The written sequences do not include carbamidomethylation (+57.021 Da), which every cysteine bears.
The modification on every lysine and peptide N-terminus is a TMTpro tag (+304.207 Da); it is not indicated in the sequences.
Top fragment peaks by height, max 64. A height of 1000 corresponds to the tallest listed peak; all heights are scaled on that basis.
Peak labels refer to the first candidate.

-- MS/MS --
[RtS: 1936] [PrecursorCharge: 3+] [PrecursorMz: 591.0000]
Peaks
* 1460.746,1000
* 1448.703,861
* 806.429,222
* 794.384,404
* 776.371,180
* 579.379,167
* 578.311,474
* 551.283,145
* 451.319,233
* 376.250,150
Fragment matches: {"y1 +K": 451.319, "y2 +Q": 579.379, "b1 +A": 376.250, "b3 +SD": 578.311, "b5 +SE": 794.384, "b5-H2O": 776.371}
Likeliest peptide: ASDSELERQK (0.99)
Monoisotopic mass: 1769.9769 Da | Mass error: +0.7 ppm | Cleavages seen: 5 of 9 | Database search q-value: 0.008 | Source protein: Plectin (PLEC, Q15149) | Location: 2038-2047 | Species: Homo sapiens | Residues whose order the peaks leave open: S2-D3, S4-E5, L6-R8

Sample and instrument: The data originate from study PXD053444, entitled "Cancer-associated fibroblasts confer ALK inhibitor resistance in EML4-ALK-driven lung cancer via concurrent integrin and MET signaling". The specimen is from Homo sapiens. Recorded for this sample: run type: fraction series; extract: whole proteome (no phospho-enrichment); tmt channels: vehicle (DMSO) or ALK inhibitor (AL1), monoculture or coculture with fibroblasts, 4 replicates each; fraction: 08. The protein sample was treated with trypsin for digestion. What were the spectra measured on? Q Exactive.